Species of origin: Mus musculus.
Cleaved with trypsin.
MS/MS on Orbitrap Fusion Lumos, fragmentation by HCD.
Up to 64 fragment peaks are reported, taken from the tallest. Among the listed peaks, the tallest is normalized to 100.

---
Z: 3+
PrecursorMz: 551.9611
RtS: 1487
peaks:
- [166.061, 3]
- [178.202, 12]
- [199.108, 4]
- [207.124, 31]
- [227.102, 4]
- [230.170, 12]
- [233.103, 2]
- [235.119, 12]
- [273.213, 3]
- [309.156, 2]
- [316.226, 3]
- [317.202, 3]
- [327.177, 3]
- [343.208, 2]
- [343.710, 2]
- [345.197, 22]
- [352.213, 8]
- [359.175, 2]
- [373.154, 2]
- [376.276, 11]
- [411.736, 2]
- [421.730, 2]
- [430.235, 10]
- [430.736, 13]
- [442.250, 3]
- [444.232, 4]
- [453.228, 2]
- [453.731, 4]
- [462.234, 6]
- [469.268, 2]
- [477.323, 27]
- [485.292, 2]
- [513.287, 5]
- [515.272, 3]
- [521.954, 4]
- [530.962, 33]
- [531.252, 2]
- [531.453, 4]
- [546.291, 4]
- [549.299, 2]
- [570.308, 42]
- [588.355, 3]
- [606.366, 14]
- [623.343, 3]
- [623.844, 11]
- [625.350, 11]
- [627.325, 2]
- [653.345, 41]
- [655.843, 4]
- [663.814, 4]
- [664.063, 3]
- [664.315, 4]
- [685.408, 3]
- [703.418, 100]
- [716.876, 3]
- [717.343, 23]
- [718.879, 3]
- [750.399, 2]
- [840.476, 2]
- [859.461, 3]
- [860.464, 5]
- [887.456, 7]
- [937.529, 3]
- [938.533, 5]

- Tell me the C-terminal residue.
  Lysine (K).

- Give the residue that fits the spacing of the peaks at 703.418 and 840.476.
  The spacing of 137.058 matches histidine (H), whose residue mass is 137.059.

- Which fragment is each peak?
  376.276 [y1 +K(tmt)], 477.323 [y2 +T], 606.366 [y3 +E], 703.418 [y4 +P], 352.213 [y4++], 840.476 [y5 +H], 937.529 [y6 +P], 469.268 [y6++], 345.197 [b1 +(tmt)-D], 442.250 [b2 +P], 513.287 [b3 +A], 570.308 [b4 +G], 717.343 [b5 +M(ox)], 588.355 [y3-H2O], 685.408 [y4-H2O], 343.208 [y4-H2O++], 411.736 [y5-H2O++], 653.345 [b5-CH4SO], 750.399 [b6-CH4SO], 887.456 [b7-CH4SO], 317.202 [a1], 485.292 [a3], 199.108 [internal PE-CO], 207.124 [internal PH-CO], 227.102 [internal PE], 235.119 [internal PH], 373.154 [internal PAGM(ox)], 230.170 [tag ion]

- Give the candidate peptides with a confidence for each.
  (tmt)-DPAGM(ox)PHPETK(tmt) (99%)